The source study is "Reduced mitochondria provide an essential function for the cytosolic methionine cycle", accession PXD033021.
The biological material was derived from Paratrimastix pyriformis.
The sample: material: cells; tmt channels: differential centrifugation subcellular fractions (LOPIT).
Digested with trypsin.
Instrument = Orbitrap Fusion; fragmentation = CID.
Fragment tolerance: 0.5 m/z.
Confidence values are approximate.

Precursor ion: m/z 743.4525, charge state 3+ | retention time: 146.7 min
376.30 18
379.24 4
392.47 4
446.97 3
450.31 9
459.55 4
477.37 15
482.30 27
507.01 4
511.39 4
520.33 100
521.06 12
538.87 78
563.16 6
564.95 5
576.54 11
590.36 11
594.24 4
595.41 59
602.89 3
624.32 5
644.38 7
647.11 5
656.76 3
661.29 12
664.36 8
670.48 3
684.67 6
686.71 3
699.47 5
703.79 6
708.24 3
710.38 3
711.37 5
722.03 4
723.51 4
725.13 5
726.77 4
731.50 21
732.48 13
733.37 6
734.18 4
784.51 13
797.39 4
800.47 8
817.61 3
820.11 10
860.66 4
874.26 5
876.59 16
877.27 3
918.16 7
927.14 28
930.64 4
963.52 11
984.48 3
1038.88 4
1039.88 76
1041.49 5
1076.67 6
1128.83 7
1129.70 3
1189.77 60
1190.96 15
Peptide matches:
- [TMT6plex]-SQQVAGYLLPPLAAITK[TMT6plex] (high)
Modifications: a TMT 6/10/11-plex tag on the N-terminus and a TMT 6/10/11-plex tag on K17 | Formula: C98[13C]8H176N22[15N]2O27 | Calculated monoisotopic mass: 2227.3346 Da | Explained intensity: 70% | Bonds covered: 9 of 16 | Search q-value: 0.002 | Protein match: Exportin-1/Importin-beta-like domain-containing protein (PAPYR_7513, A0ABQ8UFC4) | Location: 422-438 | Observed mass: 2227.336 Da | Residues the ladder does not order: S1-G6, P10-L12
Peak identities: 376.30 = y1 | 477.37 = y2 | 482.30 = b7++ | 520.33 = y8++ | 538.87 = b8++ | 590.36 = y3 | 595.41 = b9++ | 732.48 = y5 | 733.37 = y5 13C | 784.51 = b13++ | 800.47 = b6 | 820.11 = b14++ | 876.59 = b15++ | 927.14 = b16++ | 963.52 = b7 | 1039.88 = y8 | 1076.67 = b8 | 1189.77 = b9 | 1190.96 = b9 13C